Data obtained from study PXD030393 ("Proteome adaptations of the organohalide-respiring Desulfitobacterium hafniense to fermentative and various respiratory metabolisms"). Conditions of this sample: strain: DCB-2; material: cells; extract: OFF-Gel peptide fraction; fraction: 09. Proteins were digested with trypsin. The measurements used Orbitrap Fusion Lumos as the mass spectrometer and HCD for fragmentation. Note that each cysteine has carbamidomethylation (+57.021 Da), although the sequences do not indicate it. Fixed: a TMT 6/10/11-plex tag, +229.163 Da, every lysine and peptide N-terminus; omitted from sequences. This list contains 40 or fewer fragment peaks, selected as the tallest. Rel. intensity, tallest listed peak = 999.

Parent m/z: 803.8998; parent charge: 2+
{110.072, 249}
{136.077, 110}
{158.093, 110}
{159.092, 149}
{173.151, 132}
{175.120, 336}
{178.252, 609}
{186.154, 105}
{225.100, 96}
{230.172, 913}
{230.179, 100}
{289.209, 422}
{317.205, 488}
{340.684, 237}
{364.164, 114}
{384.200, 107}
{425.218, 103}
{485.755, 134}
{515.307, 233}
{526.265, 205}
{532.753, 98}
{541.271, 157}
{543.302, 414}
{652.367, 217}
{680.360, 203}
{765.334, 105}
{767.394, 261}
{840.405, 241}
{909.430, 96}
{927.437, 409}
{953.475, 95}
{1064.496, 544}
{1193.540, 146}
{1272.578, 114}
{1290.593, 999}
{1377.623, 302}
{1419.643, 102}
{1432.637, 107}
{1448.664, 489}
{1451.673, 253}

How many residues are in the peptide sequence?
It contains 11 residues.

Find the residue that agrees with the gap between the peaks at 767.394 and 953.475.
Observed 186.081, residue mass 186.079, matched to tryptophan (W).

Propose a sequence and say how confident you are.
SPEHSWQTSYR
Estimated confidence: high

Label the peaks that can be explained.
110.072 -> imm H, 136.077 -> imm Y, 158.093 -> y_1-NH3, 159.092 -> imm W, 175.120 -> y_1, 225.100 -> int. HS, 230.172 -> cleaved tag, 289.209 -> a_1, 317.205 -> b_1, 364.164 -> int. PEH, 384.200 -> b_5++, 425.218 -> y_3, 515.307 -> a_3, 526.265 -> y_4, 532.753 -> y_8++, 541.271 -> b_7++, 543.302 -> b_3, 652.367 -> a_4, 680.360 -> b_4, 765.334 -> int. PEHSWQ, 767.394 -> b_5, 840.405 -> y_6, 909.430 -> y_7-H2O, 927.437 -> y_7, 953.475 -> b_6, 1064.496 -> y_8, 1193.540 -> y_9, 1272.578 -> y_10-H2O, 1290.593 -> y_10

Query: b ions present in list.
b1, b3, b4, b5, b6 and b7.

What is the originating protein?
Peptidase U62 modulator of DNA gyrase (Dhaf_4088, B8FT81), residues 146 to 156.

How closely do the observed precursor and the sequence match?
The calculated m/z comes out at 803.8942, for an error of +7.0 ppm.

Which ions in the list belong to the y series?
y1, y3, y4, y6, y7, y8, y9 and y10.